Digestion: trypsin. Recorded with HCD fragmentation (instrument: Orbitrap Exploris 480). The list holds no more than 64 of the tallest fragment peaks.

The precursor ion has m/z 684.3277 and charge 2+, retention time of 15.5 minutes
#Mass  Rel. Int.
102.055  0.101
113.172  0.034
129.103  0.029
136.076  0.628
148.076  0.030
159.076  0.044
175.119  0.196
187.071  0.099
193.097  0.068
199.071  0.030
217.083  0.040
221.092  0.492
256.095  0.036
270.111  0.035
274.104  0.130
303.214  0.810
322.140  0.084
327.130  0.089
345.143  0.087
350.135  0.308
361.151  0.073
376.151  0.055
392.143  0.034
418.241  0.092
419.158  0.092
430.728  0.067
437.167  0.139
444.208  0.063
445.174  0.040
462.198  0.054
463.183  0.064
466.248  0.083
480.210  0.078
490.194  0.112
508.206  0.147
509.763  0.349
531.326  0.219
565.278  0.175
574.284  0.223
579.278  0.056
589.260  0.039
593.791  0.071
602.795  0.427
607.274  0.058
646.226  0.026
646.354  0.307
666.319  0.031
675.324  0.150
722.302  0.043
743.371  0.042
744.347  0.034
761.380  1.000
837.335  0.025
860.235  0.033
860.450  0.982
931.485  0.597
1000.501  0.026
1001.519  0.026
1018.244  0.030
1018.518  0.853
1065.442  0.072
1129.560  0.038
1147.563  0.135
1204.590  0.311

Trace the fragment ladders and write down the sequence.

Precursor record: m/z 684.3277 | charge 2+ | neutral mass 1366.641 Da.

y series read C-terminus first; origin at water plus a proton (19.018):
y1 175.119: +156.101 = R
y2 303.214: +128.095 = K
y3 418.241: +115.027 = D
y4 531.326: +113.085 = L/I
y5 646.354: +115.028 = D
y6 761.380: +115.026 = D
y7 860.450: +99.070 = V
y8 931.485: +71.035 = A
y9 1018.518: +87.033 = S
y10 1147.563: +129.045 = E
y11 1204.590: +57.027 = G
How far from the last y ion to MH+? 163.06 = Y

We read the b series from the N-terminus, starting from a proton (1.007):
b2 221.092: +220.085 = maybe G + Y; order not shown
b3 350.135: +129.043 = E
b4 437.167: +87.032 = S
b5 508.206: +71.039 = A
b6 607.274: +99.068 = V
b7 722.302: +115.028 = D
b8 837.335: +115.033 = D
b10 1065.442: +228.107 = maybe D + L/I, or E + V, or M + P; order not shown
The gap from the last b ion to the whole peptide (MH+, less water) is 284.20, which corresponds to maybe K + R; order not shown

The peptide YGESAVDDIDKR is the match, with a theoretical mass of 1366.636 Da. The ladders do not distinguish L from I.

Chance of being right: 0.99
Ions assigned: imm E at 102.055; imm Y at 136.076; int. SA at 159.076; y(1)+ at 175.119; int. GE at 187.071; a(2)+ at 193.097; int. ES-H2O at 199.071; int. ES at 217.083; b(2)+ at 221.092; int. GES-H2O at 256.095; int. GES at 274.104; y(2)+ at 303.214; a(3)+ at 322.140; int. GESA at 345.143; b(3)+ at 350.135; y(3)+ at 418.241; b(4)-H2O+ at 419.158; y(7)++ at 430.728; b(4)+ at 437.167; y(8)++ at 466.248; a(5)+ at 480.210; b(5)-H2O+ at 490.194; b(5)+ at 508.206; y(9)++ at 509.763; y(4)+ at 531.326; y(10)-H2O++ at 565.278; y(10)++ at 574.284; a(6)+ at 579.278; b(6)-H2O+ at 589.260; y(11)-H2O++ at 593.791; y(11)++ at 602.795; b(6)+ at 607.274; y(5)+ at 646.354; prec-H2O++ at 675.324; b(7)+ at 722.302; y(6)-H2O+ at 743.371; y(6)-NH3+ at 744.347; y(6)+ at 761.380; b(8)+ at 837.335; y(7)+ at 860.450; y(8)+ at 931.485; y(9)-H2O+ at 1000.501; y(9)+ at 1018.518; b(10)+ at 1065.442; y(10)-H2O+ at 1129.560; y(10)+ at 1147.563; y(11)+ at 1204.590